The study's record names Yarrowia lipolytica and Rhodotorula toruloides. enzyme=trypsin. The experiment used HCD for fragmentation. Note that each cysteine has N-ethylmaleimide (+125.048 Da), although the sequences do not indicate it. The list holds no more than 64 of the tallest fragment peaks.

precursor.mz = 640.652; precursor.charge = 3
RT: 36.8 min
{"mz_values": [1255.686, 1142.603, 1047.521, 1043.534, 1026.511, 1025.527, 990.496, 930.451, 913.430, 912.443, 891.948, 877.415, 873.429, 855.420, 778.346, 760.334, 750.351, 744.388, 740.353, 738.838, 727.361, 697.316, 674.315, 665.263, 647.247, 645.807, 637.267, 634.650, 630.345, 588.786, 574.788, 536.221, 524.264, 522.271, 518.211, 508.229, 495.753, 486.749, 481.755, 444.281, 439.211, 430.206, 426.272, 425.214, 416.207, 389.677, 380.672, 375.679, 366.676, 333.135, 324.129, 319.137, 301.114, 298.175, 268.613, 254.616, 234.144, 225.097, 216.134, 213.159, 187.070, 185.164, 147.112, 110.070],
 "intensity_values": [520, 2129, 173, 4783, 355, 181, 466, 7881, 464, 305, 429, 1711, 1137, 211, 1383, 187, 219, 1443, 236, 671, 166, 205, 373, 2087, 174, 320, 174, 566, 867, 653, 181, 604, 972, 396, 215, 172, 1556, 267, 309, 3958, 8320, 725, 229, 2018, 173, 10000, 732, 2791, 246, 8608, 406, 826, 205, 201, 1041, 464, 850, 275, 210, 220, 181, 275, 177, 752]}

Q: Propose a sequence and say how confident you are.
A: HSSSHEIVLGENGEPLSK (0.99)

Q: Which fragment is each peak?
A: b7^2 = 389.677, b6^2 = 333.135, b8^2 = 439.211, y9 = 930.451, y10 = 1043.534, y4 = 444.281, y11 = 1142.603, b6 = 665.263, b8 = 877.415, b9^2 = 495.753, y7 = 744.388, b7 = 778.346, y8 = 873.429, b5^2 = 268.613, b10^2 = 524.264, y6 = 630.345, y2 = 234.144, immonium H = 110.070, b7-H2O^2 = 380.672, b8-H2O^2 = 430.206, b14^2 = 738.838, b11^2 = 588.786, b5 = 536.221, prec-H2O^3 = 634.650, y12 = 1255.686, b9 = 990.496, y9-NH3 = 913.430, y17^2 = 891.948, b6-H2O^2 = 324.129, y10^2 = 522.271, b13^2 = 674.315, y10-NH3 = 1026.511, b12^2 = 645.807, y9-H2O = 912.443, int IV-CO = 185.164, b2 = 225.097, b9-H2O^2 = 486.749, y4-H2O = 426.272, int IV = 213.159, a7 = 750.351, b5-H2O = 518.211, y8-H2O = 855.420, y2-H2O = 216.134, int GEN = 301.114, int PLS = 298.175, b7-H2O = 760.334, y10-H2O = 1025.527, int GE = 187.070, y1 = 147.112, b6-H2O = 647.247, a6 = 637.267, b10 = 1047.521, a5 = 508.229, y7-NH3 = 727.361